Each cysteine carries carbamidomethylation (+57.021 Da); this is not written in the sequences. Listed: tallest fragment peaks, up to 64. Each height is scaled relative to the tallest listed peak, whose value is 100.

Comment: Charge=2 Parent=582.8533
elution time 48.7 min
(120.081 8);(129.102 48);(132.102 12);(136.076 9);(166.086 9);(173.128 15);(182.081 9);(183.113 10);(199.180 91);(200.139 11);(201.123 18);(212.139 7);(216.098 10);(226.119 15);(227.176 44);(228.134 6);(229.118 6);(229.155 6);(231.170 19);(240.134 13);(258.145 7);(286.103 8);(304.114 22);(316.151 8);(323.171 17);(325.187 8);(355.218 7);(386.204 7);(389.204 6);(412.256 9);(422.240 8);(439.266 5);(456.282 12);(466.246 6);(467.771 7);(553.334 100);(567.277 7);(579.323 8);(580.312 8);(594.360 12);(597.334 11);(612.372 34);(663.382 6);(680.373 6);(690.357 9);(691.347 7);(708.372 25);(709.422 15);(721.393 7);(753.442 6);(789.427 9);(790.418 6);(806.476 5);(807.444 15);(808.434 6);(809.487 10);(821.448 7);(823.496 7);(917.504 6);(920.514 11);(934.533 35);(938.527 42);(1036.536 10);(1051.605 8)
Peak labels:
- 132.102: y1
- 199.180: a2
- 200.139: QV-CO internal
- 226.119: QP internal
- 227.176: b2
- 228.134: QV internal
- 231.170: y2
- 240.134: EK-H2O internal
- 258.145: EK internal
- 323.171: QPP internal
- 325.187: PQV internal
- 355.218: b6²⁺
- 386.204: EKQ internal
- 422.240: PPQV internal
- 456.282: y4
- 467.771: b8²⁺
- 553.334: y5
- 594.360: b5-H2O
- 612.372: b5
- 709.422: b6
- 806.476: b7
- 809.487: y7
- 917.504: b8-NH3
- 920.514: y8-H2O
- 934.533: b8
- 938.527: y8
- 1051.605: y9
Top hit: IIEKQPPQVL (0.99)
Mods: none
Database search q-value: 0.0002
Neutral mass: 1163.692 Da
Order not fixed by the main ion series: K4-Q5

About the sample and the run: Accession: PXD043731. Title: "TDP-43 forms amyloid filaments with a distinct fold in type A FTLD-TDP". Source species: Homo sapiens. Protein cleavage by chymotrypsin. Run on Orbitrap Eclipse, fragmented with HCD.